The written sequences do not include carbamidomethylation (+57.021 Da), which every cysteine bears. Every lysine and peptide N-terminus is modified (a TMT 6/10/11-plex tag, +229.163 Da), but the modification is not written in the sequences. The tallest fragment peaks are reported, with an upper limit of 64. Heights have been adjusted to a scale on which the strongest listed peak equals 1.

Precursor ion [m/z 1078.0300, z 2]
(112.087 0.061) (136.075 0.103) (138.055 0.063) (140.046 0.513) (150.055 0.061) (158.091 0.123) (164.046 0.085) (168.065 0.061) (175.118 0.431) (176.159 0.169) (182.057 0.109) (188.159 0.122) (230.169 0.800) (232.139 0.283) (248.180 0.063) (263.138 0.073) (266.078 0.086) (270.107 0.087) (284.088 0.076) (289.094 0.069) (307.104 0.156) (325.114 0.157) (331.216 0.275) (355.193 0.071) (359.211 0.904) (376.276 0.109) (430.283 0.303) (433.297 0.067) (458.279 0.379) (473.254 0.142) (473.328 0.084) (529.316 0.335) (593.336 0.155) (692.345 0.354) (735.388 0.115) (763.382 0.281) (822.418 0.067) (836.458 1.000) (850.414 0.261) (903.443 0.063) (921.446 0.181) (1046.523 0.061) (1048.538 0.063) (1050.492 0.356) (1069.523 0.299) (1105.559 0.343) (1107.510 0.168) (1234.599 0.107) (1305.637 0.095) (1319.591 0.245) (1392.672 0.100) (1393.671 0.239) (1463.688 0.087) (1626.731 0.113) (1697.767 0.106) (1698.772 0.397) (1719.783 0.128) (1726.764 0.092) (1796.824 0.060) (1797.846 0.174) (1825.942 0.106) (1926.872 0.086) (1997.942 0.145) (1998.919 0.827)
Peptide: EVAM(+31.99)ASAEGPDGSVYVVGR (confidence 90%)
Molecular formula: C88[13C]4H148N23[15N]O33S; Matched intensity: 61%; Cleavages seen: 13 of 18; Protein match: SCP domain-containing protein (NEMVEDRAFT_v1g214210, A7SLP0); Residues: 109-127; Organism: Nematostella vectensis
Interpreted peaks:
- 112.09: imm(R-NH3)
- 136.08: imm(Y)
- 158.09: y1-NH3
- 175.12: y1
- 230.17: intact tag
- 232.14: y2
- 263.14: int. VY
- 270.11: int. GPD
- 331.22: a1
- 359.21: b1
- 458.28: b2
- 529.32: b3
- 593.34: y5
- 692.35: b4
- 735.39: a5
- 763.38: b5
- 822.42: a6
- 836.46: y8
- 850.41: b6
- 903.44: b7-H2O
- 921.45: b7
- 1048.54: y10
- 1050.49: b8
- 1105.56: y11
- 1107.51: b9
- 1234.60: y12
- 1305.64: y13
- 1319.59: b11
- 1392.67: y14
- 1626.73: y16
- 1697.77: y17
- 1796.82: y18

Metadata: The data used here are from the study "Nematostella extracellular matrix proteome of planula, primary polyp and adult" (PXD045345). Biological source: Nematostella vectensis. Conditions of this sample: material: decellularized mesoglea (extracellular matrix). Digestion protease: trypsin. What were the spectra measured on? Q Exactive.